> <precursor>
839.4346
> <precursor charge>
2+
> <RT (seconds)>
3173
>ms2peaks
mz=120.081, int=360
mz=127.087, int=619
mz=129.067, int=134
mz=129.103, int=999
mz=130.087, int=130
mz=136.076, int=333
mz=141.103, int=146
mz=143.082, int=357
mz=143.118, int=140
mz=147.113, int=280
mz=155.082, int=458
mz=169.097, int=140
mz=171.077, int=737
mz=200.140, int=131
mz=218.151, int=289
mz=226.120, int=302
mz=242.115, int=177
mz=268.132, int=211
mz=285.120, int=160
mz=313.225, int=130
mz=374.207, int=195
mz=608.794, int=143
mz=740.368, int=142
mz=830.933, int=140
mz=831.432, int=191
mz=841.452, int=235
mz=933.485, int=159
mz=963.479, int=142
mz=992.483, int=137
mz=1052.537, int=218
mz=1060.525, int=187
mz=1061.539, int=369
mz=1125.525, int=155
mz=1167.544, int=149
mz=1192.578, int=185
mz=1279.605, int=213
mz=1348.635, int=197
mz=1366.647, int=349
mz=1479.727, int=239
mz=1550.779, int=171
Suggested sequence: KALSSMGATYSSYLAK (high, 90%)
Chemical formula: C74H120N18O24S
Calculated mass: 1676.8444 Da
Mass error: +6.1 ppm
Explained intensity: 27%
Protein's organism: Pogona vitticeps
Peak annotations: [(147.113, "y1 +K"), (218.151, "y2 +A"), (831.432, "y7"), (200.140, "b2 +KA"), (313.225, "b3 +L"), (129.103, "y1-18"), (130.087, "y1-17"), (992.483, "b10-18"), (1167.544, "b12-17"), (136.076, "immonium Y")]

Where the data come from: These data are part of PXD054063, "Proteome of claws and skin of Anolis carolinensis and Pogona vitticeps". Species in the dataset: Anolis carolinensis and Pogona vitticeps. Recorded for this sample: material: back skin. Proteins were digested with trypsin. Recorded with HCD fragmentation (instrument: Orbitrap Exploris 480).